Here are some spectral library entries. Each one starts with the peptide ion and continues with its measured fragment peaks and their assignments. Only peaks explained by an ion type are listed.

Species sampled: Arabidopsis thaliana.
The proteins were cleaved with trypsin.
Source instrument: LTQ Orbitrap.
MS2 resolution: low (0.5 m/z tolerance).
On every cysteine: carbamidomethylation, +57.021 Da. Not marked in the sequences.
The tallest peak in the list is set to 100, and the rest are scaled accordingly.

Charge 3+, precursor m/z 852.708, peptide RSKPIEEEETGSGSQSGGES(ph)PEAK
444.4/7 [y4]
513.4/2 [y5-98]
582.5/2 [b5]
611.3/3 [y5]
701.2/3 [b13^2]
744.6/4 [b14^2]
756.5/6 [y8-98]
757.6/2 [y8-98 13C]
797.3/3 [y7]
808.7/22 [b15^2]
820.4/100 [p-98^3]
840.9/13 [b7]
880.7/3 [b17^2]
941.4/10 [y9]
942.4/3 [y9 13C]
1008.0/11 [b20-98^2]
1052.5/4 [y10-17]
1098.5/3 [b9]
1121.4/9 [b22-98^2]
1205.7/7 [b23^2]
1213.5/4 [y12]
1214.5/2 [y12 13C]
1357.5/2 [y14]
Confidence: confident

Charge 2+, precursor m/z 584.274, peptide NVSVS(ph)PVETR
197.1/2 [b2-17]
214.0/12 [b2]
276.2/4 [y2]
283.2/6 [b3-18]
382.2/10 [b4-18]
469.2/7 [b5-98]
477.7/9 [y8^2]
535.2/34 [p-98^2]
549.2/3 [b5-18]
567.2/7 [b5]
575.1/23 [p-18^2]
601.3/16 [y5]
670.5/2 [y6-98]
768.5/30 [y6]
794.5/3 [b8-98]
867.4/18 [y7]
892.3/3 [b8]
936.4/7 [y8-18]
954.4/100 [y8]
Confidence: confident

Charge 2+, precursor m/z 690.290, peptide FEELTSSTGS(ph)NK
277.1/4 [b2]
387.2/2 [y4-98]
406.1/3 [b3]
485.4/2 [y4]
519.3/5 [b4]
575.2/3 [y6-98]
620.2/3 [b5]
641.1/100 [p-98^2]
763.5/4 [y8-98]
861.3/11 [y8]
862.2/2 [y8 13C]
877.5/3 [b8-18]
974.4/3 [y9]
975.4/1 [y9 13C]
1005.5/4 [y10-98]
1103.5/3 [y10]
Confidence: fairly confident